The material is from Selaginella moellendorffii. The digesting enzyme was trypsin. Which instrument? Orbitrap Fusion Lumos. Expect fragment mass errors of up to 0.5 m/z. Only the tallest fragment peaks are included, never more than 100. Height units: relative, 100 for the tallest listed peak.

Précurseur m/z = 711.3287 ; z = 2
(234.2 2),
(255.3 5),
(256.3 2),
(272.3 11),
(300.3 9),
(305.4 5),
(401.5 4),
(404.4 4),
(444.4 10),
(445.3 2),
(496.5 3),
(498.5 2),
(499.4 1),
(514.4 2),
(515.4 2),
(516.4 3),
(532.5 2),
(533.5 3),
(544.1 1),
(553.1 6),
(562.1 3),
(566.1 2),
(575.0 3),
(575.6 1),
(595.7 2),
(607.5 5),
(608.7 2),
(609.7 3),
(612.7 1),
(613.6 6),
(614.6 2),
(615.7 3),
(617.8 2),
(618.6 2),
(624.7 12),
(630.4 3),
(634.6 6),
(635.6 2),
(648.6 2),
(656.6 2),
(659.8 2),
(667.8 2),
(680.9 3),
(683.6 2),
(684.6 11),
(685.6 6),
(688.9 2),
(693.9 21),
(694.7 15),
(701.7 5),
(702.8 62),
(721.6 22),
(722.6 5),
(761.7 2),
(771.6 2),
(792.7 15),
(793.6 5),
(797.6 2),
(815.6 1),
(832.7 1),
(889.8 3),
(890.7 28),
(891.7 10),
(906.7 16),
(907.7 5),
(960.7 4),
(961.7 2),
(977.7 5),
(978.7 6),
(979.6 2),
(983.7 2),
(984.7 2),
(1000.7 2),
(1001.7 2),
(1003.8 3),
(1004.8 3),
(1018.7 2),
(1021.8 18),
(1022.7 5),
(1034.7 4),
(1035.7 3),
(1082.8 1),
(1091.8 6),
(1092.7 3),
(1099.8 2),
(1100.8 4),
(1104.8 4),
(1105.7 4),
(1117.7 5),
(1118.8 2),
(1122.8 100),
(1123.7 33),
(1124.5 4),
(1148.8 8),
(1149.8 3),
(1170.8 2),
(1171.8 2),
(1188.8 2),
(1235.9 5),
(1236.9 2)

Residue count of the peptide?
A total of 14 residues.

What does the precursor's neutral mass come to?
1420.643 Da; that is (m/z − 1.00728) times 2.

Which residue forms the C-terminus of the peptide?
Arginine [R].

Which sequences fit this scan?
SSVGGGSPWYGPDR [99%]

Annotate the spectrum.
m/z 702.8: precursor-H2O^2
m/z 890.7: y(7)
m/z 624.7: y(12)^2
m/z 272.3: y(2)-H2O
m/z 891.7: y(7) M+1
m/z 444.4: y(4)
m/z 1148.8: y(11)
m/z 1091.8: y(10)
m/z 978.7: b(10)
m/z 607.5: y(5)
m/z 977.7: y(8)
m/z 1034.7: y(9)
m/z 1149.8: y(11) M+1
m/z 1035.7: b(11)
m/z 575.0: y(11)^2
m/z 1092.7: y(10) M+1
m/z 514.4: b(7)-H2O
m/z 532.5: b(7)
m/z 608.7: y(5) M+1
m/z 979.6: b(10) M+1
m/z 445.3: y(4) M+1

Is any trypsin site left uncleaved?
None were missed.

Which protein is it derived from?
Chlorophyll a-b binding protein, chloroplastic (Lhcb1-2, D8QN27), residues 48 to 61 (not unique: other genes encoding it, 1).

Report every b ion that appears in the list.
b7, b10 and b11.